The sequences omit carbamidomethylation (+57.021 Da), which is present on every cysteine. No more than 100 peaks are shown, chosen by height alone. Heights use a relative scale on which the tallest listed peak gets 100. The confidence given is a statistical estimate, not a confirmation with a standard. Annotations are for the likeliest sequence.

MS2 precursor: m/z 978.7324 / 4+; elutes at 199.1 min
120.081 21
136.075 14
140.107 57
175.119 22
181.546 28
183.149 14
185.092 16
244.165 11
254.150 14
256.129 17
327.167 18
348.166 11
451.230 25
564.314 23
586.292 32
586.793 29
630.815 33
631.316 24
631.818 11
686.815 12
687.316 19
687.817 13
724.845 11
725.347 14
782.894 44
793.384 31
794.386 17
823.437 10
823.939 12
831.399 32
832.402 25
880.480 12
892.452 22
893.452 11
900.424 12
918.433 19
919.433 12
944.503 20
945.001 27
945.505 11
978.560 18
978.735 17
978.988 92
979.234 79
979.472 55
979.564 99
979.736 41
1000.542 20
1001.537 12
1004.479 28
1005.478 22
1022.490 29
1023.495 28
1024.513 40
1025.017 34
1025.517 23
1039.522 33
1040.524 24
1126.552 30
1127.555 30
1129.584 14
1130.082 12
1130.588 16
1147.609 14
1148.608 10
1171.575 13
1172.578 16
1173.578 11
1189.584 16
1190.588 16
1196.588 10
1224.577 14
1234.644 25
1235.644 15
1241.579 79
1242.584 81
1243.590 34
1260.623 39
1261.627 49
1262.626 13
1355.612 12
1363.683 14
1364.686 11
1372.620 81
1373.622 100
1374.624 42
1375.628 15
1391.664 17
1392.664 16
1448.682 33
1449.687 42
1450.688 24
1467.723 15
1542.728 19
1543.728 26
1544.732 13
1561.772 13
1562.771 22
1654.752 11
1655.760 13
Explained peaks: imm(F) 120.081, b2 185.092, y2 244.165, b3 256.129, b4 327.167, b16 2+ 823.437, b16 2+ M+1 823.939, b18 2+ 944.503, b18 2+ M+1 945.001, b18 2+ M+2 945.505, parent 4+ 978.735, y8 1000.542, y8 M+1 1001.537, b19 2+ 1024.513, b19 2+ M+1 1025.017, b19 2+ M+2 1025.517, b21 2+ 1129.584, b21 2+ M+1 1130.082, b21 2+ M+2 1130.588, y9 1147.609, y9 M+1 1148.608, y10 1234.644, y10 M+1 1235.644, y11 1363.683, y11 M+1 1364.686, y13 1654.752, y13 M+1 1655.760
Leading candidate: [Acetyl]-AAAAASHLNLDALREVLECPICMESFTEEQLRPK (almost certain, 99%)
Modifications: acetylation on the N-terminus | Elemental formula: C167H271N47O55S3 | Calculated mass: 3910.9016 Da | Precursor error: -0.3 ppm | Cleavages seen: 12 of 33 | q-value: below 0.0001 | Source protein: E3 ubiquitin-protein ligase TRIM32 (TRIM32, Q13049) | Residues: 2-35 | Observed mass: 3910.900 Da | Order not fixed by the main ion series: A1-A2, A5-V16, L17-E18, P20-I21, C22-M23, T27-R32, P33-K34

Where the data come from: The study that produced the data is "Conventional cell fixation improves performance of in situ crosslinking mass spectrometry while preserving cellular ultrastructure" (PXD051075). Species listed for the study: Escherichia coli and Homo sapiens. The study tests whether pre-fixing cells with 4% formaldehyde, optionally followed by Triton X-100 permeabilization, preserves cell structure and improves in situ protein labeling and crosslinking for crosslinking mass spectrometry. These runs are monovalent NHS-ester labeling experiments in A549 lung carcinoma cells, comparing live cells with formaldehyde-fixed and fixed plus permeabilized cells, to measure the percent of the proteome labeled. The sample: strain: A549; material: cells; treatment: 4% formaldehyde fixation; dose: 1 mM labeling reagent; time: 30 min labeling; medium: Ham's F-12K with 10% FBS. Protease used: trypsin. Run on Orbitrap Eclipse, fragmented with HCD.